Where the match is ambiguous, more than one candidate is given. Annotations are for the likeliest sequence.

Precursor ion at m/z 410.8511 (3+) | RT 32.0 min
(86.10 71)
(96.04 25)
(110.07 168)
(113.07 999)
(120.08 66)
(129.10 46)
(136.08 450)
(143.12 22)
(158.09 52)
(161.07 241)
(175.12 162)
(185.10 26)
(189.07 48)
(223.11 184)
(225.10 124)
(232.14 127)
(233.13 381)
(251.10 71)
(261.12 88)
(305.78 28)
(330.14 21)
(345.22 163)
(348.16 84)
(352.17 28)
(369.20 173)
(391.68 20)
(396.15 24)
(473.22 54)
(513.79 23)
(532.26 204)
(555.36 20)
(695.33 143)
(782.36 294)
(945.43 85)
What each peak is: 175.12 -> y1, 232.14 -> y2, 369.20 -> y3, 185.10 -> y3++, 532.26 -> y4, 695.33 -> y5, 782.36 -> y6, 391.68 -> y6++, 945.43 -> y7, 473.22 -> y7++, 189.07 -> b2, 158.09 -> y1-NH3, 352.17 -> y3-NH3, 161.07 -> a2, 223.11 -> int YS-CO, 233.13 -> int PY-CO, 251.10 -> int YS, 261.12 -> int PY, 330.14 -> int PYS-H2O, 348.16 -> int PYS, 110.07 -> Imm-H, 136.08 -> Imm-Y
Leading candidate: GMPYSYYHGR
Est. probability: 0.99
Formula: C56H75N15O15S
Theoretical neutral mass: 1229.5288 Da
Explained intensity: 66%
Backbone bonds with an ion: 8 of 9
Source protein: Ribosomal protein L21, putative (BN1205_006195, A0A125YMU1)
Position in protein: 51-60
Measured neutral mass: 1229.531 Da

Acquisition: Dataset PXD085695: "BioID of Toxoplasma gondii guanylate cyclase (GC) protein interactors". Sampled organism(s): Toxoplasma gondii RH. The sample: strain: RH; material: tachyzoites (purified from human foreskin fibroblasts); treatment: biotin 160 µM; time: 18 h; medium: D10 medium on human foreskin fibroblasts; extract: streptavidin pull-down of biotinylated proteins, on-bead trypsin digest. Proteins were cut into peptides with trypsin. The experiment used Q Exactive as its mass spectrometer.